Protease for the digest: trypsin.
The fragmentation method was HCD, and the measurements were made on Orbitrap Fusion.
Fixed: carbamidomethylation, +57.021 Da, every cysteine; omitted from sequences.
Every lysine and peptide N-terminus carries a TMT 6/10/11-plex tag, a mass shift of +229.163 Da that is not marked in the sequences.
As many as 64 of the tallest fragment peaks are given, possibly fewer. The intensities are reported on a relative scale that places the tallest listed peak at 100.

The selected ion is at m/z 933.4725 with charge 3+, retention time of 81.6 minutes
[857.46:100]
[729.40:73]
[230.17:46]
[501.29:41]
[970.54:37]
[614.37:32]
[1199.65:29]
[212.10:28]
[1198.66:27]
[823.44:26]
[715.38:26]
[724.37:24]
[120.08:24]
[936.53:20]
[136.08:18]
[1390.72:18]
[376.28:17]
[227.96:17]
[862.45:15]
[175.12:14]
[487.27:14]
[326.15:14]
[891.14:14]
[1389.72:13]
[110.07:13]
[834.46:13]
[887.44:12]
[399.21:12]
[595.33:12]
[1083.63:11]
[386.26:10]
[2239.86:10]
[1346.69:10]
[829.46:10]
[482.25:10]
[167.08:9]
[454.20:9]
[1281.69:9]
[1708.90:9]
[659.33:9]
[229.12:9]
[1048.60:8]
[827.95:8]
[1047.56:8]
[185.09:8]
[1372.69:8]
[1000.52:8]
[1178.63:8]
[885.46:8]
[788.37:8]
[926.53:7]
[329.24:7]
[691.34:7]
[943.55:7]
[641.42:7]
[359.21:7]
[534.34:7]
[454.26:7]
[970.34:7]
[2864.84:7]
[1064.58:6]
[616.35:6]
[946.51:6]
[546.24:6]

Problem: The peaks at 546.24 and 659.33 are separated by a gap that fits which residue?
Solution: Here the gap is 113.09, a match for leucine or isoleucine (L/I) with its residue mass of 113.08.

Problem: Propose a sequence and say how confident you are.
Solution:
- GVDLDQLLDM[Oxidation]PNNQLVELM[Oxidation]HSR	confident, 98%

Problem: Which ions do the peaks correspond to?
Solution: 175.12: y1, 399.21: y3, 546.24: y4, 659.33: y5, 788.37: y6, 887.44: y7, 1000.52: y8, 386.26: b2, 501.29: b3, 614.37: b4, 729.40: b5, 857.46: b6, 970.54: b7, 1083.63: b8, 1198.66: b9, 482.25: y4-CH4SO, 595.33: y5-CH4SO, 724.37: y6-CH4SO, 823.44: y7-CH4SO, 936.53: y8-CH4SO, 1064.58: y9-CH4SO, 1178.63: y10-CH4SO, 1389.72: y12-CH4SO, 1281.69: b10-CH4SO, 829.46: a6, 212.10: internal-PN, 229.12: internal-DL, 326.15: internal-PNN, 454.20: internal-PNNQ, 110.07: Imm-H, 230.17: intact tag, 1199.65: b9 13C, 1390.72: y12-CH4SO 13C

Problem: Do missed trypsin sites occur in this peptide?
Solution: None were missed.

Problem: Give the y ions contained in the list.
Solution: y1, y3, y4, y5, y6, y7 and y8.

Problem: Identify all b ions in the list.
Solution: b2, b3, b4, b5, b6, b7, b8 and b9.